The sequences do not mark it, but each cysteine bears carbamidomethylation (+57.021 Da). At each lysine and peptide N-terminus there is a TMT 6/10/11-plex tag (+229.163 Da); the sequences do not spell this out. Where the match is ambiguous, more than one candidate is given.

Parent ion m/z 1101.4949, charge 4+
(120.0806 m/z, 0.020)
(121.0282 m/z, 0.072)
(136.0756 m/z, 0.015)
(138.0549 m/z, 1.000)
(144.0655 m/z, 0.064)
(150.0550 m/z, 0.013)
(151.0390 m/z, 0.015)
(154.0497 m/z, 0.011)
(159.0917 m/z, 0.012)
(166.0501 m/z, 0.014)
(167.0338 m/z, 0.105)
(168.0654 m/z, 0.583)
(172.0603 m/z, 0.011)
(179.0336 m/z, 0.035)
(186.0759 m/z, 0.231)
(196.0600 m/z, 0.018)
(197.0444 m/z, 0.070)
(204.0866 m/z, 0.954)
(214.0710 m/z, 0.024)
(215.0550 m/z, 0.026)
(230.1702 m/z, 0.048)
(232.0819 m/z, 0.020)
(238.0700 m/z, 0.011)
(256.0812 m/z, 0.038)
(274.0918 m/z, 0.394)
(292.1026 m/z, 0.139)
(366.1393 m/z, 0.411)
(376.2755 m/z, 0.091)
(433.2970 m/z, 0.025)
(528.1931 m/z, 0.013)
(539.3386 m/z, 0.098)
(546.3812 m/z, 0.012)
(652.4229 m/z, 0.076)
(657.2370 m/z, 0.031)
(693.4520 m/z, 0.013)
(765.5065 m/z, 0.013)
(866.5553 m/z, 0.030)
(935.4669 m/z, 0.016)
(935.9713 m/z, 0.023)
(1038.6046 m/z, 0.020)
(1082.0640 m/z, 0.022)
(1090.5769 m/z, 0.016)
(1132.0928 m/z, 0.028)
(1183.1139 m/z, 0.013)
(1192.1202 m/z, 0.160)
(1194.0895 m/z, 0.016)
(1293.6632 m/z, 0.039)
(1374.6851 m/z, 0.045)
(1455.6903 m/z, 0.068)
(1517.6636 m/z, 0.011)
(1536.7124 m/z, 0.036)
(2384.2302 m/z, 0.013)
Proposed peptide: NNCTYFLGDTILYK carrying about 2223 Da of N-glycan of unsettled composition
Match confidence: probable, 90%
Precursor neutral mass: 4401.950 Da
Peak identities:
- 138.05: HexNAc fragment
- 204.09: HexNAc
- 168.07: HexNAc-2H2O
- 366.14: HexHexNAc
- 186.08: HexNAc-H2O
- 1192.12: Y1++
- 539.34: y2+
- 376.28: y1+
- 652.42: y3+
- 144.07: HexNAc fragment
- 230.17: tag ion
- 1374.69: Y3++
- 1293.66: Y2++
- 866.56: y5+
- 1038.60: y7+
- 120.08: immonium F
- 1090.58: Y0++
- 136.08: immonium Y
- 528.19: Hex2HexNAc
- 765.51: y4+

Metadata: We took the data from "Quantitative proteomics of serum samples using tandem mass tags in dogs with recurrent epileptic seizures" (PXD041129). The biological material was derived from Canis lupus. Serum proteomes of dogs were compared across four groups: healthy controls, idiopathic epilepsy with antiepileptic medication, idiopathic epilepsy without medication, and structural epilepsy. Samples were labeled with TMT six-plex and pooled with an internal standard. Recorded for this sample: material: serum. enzyme=trypsin. Tandem mass spectra were obtained on Q Exactive.